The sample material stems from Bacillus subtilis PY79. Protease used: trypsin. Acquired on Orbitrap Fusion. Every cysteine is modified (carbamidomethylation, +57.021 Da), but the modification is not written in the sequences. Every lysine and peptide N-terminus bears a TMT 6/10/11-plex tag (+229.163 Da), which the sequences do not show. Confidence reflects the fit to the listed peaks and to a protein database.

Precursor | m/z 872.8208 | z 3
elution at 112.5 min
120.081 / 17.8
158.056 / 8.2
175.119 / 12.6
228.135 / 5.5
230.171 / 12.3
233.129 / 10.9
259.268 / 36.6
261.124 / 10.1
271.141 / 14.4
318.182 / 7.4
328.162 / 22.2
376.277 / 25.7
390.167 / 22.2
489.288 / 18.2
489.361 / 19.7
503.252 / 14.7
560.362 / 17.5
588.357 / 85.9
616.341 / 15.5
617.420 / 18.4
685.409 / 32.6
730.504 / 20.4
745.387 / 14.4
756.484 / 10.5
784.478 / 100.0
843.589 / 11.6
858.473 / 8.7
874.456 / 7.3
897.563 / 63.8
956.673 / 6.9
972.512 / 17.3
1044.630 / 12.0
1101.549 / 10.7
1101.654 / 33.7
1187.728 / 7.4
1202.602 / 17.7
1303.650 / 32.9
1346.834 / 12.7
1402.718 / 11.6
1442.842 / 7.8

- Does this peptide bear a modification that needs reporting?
  No modifications to list.

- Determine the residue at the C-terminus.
  Arginine (R).

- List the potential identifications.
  {"TTGVPVIFGIVTTENIEQAIER": "99%"}

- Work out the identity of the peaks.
  784.48 b6+, 588.36 b4+, 897.56 b7+, 1101.65 b9+, 1303.65 y11+, 685.41 b5+, 489.29 b3+, 120.08 imm. F, 1202.60 y10+, 560.36 a4+, 972.51 y8+, 616.34 y5+, 745.39 y6+, 175.12 y1+, 230.17 intact tag, 1044.63 b8+, 1402.72 y12+, 1101.55 y9+, 756.48 a6+, 858.47 y7+, 318.18 internal IFG, 228.14 internal NI

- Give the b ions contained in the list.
  b3, b4, b5, b6, b7, b8 and b9.

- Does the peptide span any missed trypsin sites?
  No, none.

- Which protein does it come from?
  6,7-dimethyl-8-ribityllumazine synthase (ribH, P11998), residues 106 to 127.